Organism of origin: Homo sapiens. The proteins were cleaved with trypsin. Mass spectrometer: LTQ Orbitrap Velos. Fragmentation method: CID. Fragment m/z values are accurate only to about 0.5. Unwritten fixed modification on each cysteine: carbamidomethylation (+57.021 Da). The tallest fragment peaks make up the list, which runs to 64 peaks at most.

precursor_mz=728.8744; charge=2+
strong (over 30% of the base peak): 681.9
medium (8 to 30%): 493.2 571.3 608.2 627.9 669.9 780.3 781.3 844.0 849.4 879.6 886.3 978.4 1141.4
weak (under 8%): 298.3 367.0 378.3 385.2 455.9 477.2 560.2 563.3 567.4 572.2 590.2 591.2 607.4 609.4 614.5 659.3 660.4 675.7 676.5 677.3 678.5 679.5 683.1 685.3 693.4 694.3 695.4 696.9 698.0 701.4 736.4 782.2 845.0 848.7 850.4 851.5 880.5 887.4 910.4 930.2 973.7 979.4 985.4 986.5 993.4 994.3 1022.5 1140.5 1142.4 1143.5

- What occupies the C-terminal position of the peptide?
  K = lysine.

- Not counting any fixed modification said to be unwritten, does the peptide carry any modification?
  Yep: a heavy SILAC label on R10 and a heavy SILAC label on K12.

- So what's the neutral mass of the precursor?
  Mass (neutral) 1455.734 Da, computed as (m/z − 1.00728) × 2.

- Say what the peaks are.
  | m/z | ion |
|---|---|
| 1141.4 | y9 |
| 978.4 | y8 |
| 849.4 | y7 or b7 |
| 627.9 | y10++ |
| 608.2 | b5 or y5 |
| 493.2 | y4 |
| 571.3 | y9++ |
| 979.4 | y8 M+1 |
| 1142.4 | y9 M+1 |
| 378.3 | y3 |

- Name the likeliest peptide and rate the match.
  {"TTIYEIQDDR(+10.01)GK(+8.01)": 0.99}

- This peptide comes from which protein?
  Gamma-interferon-inducible protein 16 (IFI16, Q16666), residues 331 to 342.

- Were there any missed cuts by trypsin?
  None present.